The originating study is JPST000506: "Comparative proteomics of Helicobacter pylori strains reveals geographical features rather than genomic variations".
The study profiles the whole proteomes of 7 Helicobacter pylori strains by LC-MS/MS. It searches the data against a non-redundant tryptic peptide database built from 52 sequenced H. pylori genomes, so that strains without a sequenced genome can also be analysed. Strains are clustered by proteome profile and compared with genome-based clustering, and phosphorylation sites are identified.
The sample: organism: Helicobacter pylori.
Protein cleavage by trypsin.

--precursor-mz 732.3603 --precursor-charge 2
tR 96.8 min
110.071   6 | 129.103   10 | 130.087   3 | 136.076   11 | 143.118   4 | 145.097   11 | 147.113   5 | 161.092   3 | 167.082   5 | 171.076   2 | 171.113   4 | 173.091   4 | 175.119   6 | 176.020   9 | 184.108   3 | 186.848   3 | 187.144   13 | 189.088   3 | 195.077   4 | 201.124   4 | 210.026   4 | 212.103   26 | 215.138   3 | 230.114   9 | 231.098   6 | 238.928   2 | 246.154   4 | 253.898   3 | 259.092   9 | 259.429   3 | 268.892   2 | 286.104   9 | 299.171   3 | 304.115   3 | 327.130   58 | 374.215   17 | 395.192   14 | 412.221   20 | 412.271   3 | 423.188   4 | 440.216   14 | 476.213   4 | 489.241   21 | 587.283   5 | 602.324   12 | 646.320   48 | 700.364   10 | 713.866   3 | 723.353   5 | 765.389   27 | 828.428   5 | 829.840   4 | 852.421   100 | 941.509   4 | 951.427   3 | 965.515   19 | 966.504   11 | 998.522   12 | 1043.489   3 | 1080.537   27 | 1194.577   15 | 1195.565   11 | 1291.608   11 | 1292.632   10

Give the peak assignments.
175.12,y1+ +R
246.15,y2+ +A
374.22,y3+ +Q
489.24,y4+ +D
602.32,y5+ +I
765.39,y6+ +Y
852.42,y7+ +S
965.52,y8+ +I
1080.54,y9+ +D
1194.58,y10+ +N
1291.61,y11+ +P
646.32,y11++
173.09,b2+ +AT
145.10,a2+
723.35,p-H2O++
184.11,internal PN-CO
201.12,internal IS
212.10,internal PN
327.13,internal PND
440.22,internal PNDI
136.08,imm Y

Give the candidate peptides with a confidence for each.
ATPNDISYIDQAR (almost certain, 99%)

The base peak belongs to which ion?
That peak, m/z 852.421, is y7+: the last 7 residues (SYIDQAR), charge 1+.

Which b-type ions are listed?
b2.

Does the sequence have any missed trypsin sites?
There are none.

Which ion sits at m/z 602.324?
You are looking at y5+ at m/z 602.324, which corresponds to the last 5 residues (IDQAR), charge 1+.